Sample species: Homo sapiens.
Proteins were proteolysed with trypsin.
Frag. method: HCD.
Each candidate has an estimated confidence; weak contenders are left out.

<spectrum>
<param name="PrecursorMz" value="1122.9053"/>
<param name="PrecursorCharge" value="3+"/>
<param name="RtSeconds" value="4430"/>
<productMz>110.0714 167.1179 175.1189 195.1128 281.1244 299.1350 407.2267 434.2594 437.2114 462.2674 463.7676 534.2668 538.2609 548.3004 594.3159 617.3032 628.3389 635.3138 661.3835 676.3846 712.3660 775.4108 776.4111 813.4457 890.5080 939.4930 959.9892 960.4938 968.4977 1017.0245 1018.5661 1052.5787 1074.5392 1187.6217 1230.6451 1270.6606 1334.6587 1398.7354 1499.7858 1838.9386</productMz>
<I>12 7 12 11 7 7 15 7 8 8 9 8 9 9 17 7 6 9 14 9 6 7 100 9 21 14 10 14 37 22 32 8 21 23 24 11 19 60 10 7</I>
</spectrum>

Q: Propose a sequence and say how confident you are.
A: (tmtpro)-ENLDPSNLM(ox)PPPNQTPAPDQPFALSTVR
Reliability: 99%

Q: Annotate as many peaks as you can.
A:
175.1189  y1
462.2674  y4
890.5080  y8
1018.5661  y9
1230.6451  y11
1398.7354  y13
1499.7858  y14
1838.9386  y17
968.4977  y18 2+
1017.0245  y19 2+
434.2594  b1
548.3004  b2
661.3835  b3
776.4111  b4
960.4938  b6
1074.5392  b7
1187.6217  b8
1334.6587  b9
959.9892  y18-NH3 2+
1270.6606  b9-CH4SO
167.1179  PP-CO internal
195.1128  PP internal
281.1244  PSN-H2O internal
299.1350  PSN internal
437.2114  PPNQ internal
534.2668  PPPNQ internal
538.2609  PPNQT internal
635.3138  PPPNQT internal

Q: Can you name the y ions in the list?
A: y1, y4, y8, y9, y11, y13, y14, y17, y18 and y19.

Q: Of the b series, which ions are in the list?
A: b1, b2, b3, b4, b6, b7, b8 and b9.

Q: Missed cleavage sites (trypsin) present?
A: Missed cleavages: none.

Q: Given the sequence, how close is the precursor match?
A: Theory gives m/z 1122.9035; the error is then +1.6 ppm.